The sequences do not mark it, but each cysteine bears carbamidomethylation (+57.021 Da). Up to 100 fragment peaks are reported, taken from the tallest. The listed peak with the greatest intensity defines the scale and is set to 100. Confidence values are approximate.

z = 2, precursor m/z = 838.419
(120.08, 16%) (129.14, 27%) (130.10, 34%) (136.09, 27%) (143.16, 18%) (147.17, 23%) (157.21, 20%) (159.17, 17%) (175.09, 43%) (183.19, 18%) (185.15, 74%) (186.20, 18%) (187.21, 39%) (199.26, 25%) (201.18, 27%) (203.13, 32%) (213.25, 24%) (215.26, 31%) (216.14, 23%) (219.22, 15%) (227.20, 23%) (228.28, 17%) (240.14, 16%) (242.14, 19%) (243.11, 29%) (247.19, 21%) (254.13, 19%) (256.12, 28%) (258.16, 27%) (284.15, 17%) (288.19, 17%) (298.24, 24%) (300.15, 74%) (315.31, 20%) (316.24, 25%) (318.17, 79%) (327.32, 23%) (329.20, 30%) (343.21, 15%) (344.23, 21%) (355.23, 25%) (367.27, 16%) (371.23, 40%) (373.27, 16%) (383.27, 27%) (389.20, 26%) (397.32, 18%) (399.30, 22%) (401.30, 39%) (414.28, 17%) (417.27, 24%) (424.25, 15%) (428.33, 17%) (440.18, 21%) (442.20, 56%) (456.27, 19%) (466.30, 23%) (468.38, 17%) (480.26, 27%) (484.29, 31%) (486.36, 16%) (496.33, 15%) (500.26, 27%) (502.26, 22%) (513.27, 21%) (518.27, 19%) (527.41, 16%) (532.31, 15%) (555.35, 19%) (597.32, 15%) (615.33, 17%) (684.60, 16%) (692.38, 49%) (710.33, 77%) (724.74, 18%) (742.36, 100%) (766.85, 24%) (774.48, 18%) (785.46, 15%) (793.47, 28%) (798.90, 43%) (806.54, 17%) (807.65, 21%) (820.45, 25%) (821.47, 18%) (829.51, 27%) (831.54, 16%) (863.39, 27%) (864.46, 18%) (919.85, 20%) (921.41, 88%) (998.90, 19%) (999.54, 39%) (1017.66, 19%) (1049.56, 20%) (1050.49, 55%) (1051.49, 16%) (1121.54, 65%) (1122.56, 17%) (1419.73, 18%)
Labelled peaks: 120.08: imm F, 143.16: b2, 157.21: y1-H2O, 175.09: y1, 256.12: b3, 343.21: a4, 371.23: b4, 414.28: a5, 424.25: b5-H2O, 442.20: b5, 480.26: y4, 527.41: a6, 555.35: b6, 692.38: y6, 793.47: y7, 829.51: precursor-H2O^2, 864.46: y8, 921.41: y9, 1050.49: y10, 1051.49: y10 iso1, 1121.54: y11, 1122.56: y11 iso1
Sequences that fit: {"AALDALAEGATPDFASR": "99%"}
Cleavages seen: 12 of 16
Neutral mass: 1674.823 Da

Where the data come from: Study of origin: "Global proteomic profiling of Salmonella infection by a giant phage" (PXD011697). The sample: organism: Salmonella enterica serovar Typhimurium; material: cells; medium: M9CA medium with glucose. Digestion protease: trypsin. Measurements were performed with Orbitrap Fusion Lumos as the instrument. Fragment m/z values are accurate only to about 0.5.